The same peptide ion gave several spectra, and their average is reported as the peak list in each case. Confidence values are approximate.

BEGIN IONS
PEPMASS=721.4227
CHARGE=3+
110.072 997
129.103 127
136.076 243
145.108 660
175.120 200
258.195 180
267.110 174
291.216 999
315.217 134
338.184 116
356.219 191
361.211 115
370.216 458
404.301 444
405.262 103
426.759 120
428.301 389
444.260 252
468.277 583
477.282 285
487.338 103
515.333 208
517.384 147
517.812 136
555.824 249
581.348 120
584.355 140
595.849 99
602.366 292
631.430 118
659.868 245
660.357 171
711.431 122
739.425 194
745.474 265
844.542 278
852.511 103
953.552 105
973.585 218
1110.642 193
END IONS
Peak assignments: 110.072 = immonium H | 145.108 = intact tag | 258.195 = b_1 | 267.110 = internal HE | 291.216 = y_1 | 338.184 = internal ISH | 361.211 = b_6-H2O^2 | 370.216 = b_6^2 | 404.301 = y_2 | 426.759 = b_7^2 | 468.277 = b_8-H2O^2 | 477.282 = b_8^2 | 487.338 = a_4 | 515.333 = b_4 | 517.384 = y_3 | 517.812 = b_9-H2O^2 | 555.824 = y_8^2 | 584.355 = b_5-H2O | 602.366 = b_5 | 631.430 = y_4 | 659.868 = b_11^2 | 711.431 = a_6 | 739.425 = b_6 | 745.474 = y_5 | 844.542 = y_6 | 852.511 = b_7 | 953.552 = b_8 | 973.585 = y_7 | 1110.642 = y_8
Sequence: (+144.10)-LSGISHITVHEVNNLLK(+144.10)
Certainty: 0.99
Other candidates: none close
Formula: C91[13C]6H164N26[15N]2O27
Calculated mass: 2161.2463 Da
Share of listed intensity explained: 80%
Bonds covered: 14 of 16
Residues whose order the peaks leave open: S2-I4

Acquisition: Material from Plasmodium falciparum was analysed. How were the ions fragmented? By HCD.